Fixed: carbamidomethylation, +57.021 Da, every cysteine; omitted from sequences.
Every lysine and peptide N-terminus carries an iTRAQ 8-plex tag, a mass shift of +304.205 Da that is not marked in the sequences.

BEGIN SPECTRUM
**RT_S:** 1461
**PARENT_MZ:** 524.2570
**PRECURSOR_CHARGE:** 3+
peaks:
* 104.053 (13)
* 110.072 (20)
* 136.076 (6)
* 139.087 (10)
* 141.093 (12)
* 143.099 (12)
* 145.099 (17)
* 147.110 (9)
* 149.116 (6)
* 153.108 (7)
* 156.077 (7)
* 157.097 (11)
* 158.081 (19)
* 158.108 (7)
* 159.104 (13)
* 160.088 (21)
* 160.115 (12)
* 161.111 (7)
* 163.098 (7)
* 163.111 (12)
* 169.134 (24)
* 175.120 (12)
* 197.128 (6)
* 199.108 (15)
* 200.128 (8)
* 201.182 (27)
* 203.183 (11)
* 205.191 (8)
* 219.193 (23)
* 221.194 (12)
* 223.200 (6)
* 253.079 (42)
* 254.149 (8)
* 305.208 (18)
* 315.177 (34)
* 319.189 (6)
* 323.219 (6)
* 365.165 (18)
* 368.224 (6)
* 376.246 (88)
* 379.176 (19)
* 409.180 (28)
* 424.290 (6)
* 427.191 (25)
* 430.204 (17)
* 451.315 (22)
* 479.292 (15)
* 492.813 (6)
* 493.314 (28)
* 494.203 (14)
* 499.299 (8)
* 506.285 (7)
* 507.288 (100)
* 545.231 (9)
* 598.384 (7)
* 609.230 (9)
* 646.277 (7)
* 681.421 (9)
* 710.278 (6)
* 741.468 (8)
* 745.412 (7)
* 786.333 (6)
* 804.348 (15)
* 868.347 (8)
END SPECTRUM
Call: AMPVGTTDN(deam)M(ox)GR, high, 99%
Monoisotopic mass: 1569.7434 Da
Error: +3.7 ppm
Matched intensity: 38%
Backbone bonds with an ion: 8 of 11
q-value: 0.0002
Labelled peaks:
  175.120 y(1)
  379.176 y(3)
  494.203 y(4)
  609.230 y(5)
  710.278 y(6)
  868.347 y(8)
  376.246 b(1)
  507.288 b(2)
  315.177 y(3)-CH4SO
  430.204 y(4)-CH4SO
  545.231 y(5)-CH4SO
  646.277 y(6)-CH4SO
  804.348 y(8)-CH4SO
  479.292 a(2)
  254.149 int. PVG
  104.053 immonium M

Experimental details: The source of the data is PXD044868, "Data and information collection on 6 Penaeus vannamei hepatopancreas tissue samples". The biological material was derived from Penaeus vannamei. Recorded for this sample: material: hepatopancreas; treatment: white spot syndrome virus infection; time: 12 h post infection. Protein digestion was performed with trypsin. The data come from Q Exactive HF.